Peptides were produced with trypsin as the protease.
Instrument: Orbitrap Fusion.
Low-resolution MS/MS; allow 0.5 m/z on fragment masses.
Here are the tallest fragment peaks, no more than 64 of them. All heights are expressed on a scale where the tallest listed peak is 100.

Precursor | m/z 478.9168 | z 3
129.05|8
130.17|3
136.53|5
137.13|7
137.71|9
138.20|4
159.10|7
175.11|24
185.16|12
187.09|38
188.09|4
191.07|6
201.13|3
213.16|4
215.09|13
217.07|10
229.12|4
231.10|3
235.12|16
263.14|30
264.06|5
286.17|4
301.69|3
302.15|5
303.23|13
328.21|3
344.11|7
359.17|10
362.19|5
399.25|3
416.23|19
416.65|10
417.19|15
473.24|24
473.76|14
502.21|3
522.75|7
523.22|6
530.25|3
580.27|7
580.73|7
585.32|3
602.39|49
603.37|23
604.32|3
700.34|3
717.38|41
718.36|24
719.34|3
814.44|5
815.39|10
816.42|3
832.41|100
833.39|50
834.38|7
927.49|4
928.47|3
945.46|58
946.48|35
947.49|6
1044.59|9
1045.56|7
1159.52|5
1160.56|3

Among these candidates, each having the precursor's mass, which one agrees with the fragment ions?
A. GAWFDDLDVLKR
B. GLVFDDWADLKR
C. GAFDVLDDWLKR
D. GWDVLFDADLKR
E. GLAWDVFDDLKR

C
Matches among the b and y ions: 4 for A, 7 for B, 16 for C, 9 for D and 3 for E.

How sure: 99%
Peak annotations: 175.11 -> y1, 303.23 -> y2, 416.23 -> y3, 602.39 -> y4, 301.69 -> y4^2, 717.38 -> y5, 359.17 -> y5^2, 832.41 -> y6, 416.65 -> y6^2, 945.46 -> y7, 1044.59 -> y8, 522.75 -> y8^2, 1159.52 -> y9, 580.27 -> y9^2, 129.05 -> b2, 286.17 -> y2-NH3, 399.25 -> y3-NH3, 814.44 -> y6-H2O, 927.49 -> y7-H2O, 815.39 -> b8-H2O or y6-NH3, 159.10 -> imm W, 946.48 -> y7 M+1, 1045.56 -> y8 M+1, 1160.56 -> y9 M+1